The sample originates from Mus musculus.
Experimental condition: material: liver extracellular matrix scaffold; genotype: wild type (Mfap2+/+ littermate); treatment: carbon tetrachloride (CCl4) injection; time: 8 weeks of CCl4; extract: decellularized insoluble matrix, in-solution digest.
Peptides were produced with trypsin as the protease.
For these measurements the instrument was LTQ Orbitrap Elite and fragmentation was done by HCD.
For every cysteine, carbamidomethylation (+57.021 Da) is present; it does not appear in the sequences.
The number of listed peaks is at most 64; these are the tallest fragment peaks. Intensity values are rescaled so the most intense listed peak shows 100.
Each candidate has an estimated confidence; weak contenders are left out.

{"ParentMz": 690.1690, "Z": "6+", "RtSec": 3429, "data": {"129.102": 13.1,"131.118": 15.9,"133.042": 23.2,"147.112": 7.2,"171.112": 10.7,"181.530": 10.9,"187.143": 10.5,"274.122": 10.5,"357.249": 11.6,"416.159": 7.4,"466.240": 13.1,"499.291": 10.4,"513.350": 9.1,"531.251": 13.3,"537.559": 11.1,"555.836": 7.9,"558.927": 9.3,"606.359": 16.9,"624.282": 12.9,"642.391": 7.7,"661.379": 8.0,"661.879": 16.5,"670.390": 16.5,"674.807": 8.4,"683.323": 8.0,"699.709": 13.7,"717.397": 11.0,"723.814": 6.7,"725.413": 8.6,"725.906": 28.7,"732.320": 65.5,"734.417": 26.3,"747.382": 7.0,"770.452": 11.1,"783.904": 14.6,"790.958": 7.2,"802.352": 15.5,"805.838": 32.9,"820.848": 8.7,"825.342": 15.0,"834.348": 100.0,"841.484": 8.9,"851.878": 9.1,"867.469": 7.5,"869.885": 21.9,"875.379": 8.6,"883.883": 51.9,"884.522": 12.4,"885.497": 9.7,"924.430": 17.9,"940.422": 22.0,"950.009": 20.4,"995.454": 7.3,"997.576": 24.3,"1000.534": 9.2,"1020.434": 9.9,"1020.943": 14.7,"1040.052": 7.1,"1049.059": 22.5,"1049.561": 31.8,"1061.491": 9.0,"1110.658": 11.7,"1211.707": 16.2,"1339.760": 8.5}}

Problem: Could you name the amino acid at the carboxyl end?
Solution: Lysine, K.

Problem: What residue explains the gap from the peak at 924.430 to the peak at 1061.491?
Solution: The gap amounts to 137.061; the matching residue is histidine (H) at residue mass 137.059.

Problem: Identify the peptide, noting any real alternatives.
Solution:
1. RPPDAGGCLHADTDM(ox)GVLCPTGCTLQQTLLNQERPIK [secure]

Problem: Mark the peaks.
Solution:
| m/z | ion |
|---|---|
| 147.112 | y1 +K |
| 357.249 | y3 +PI |
| 513.350 | y4 +R |
| 642.391 | y5 +E |
| 770.452 | y6 +Q |
| 997.576 | y8 +LN |
| 499.291 | y8^2 |
| 1110.658 | y9 +L |
| 555.836 | y9^2 |
| 1211.707 | y10 +T |
| 606.359 | y10^2 |
| 1339.760 | y11 +Q |
| 670.390 | y11^2 |
| 734.417 | y12^2 +Q |
| 790.958 | y13^2 +L |
| 841.484 | y14^2 +T |
| 950.009 | y16^2 +GC |
| 1000.534 | y17^2 +T |
| 1049.059 | y18^2 +P |
| 699.709 | y18^3 |
| 466.240 | b4 |
| 924.430 | b9 |
| 1061.491 | b10 +H |
| 531.251 | b10^2 |
| 624.282 | b12^2 +AD |
| 674.807 | b13^2 +T |
| 732.320 | b14^2 +D |
| 805.838 | b15^2 +M(ox) |
| 537.559 | b15^3 |
| 834.348 | b16^2 +G |
| 883.883 | b17^2 +V |
| 940.422 | b18^2 +L |
| 1020.434 | b19^2 +C |
| 129.102 | y1-H2O |
| 867.469 | y7-NH3 |
| 661.379 | y11-H2O^2 |
| 661.879 | y11-NH3^2 |
| 725.413 | y12-H2O^2 |
| 725.906 | y12-NH3^2 |
| 1040.052 | y18-H2O^2 |
| 723.814 | b14-NH3^2 |
| 825.342 | b16-H2O^2 |
| 274.122 | int. CL |
| 416.159 | int. CPTG |
| 133.042 | imm(C(cam)) |
| 1020.943 | b19^2+i |
| 1049.561 | y18^2+i |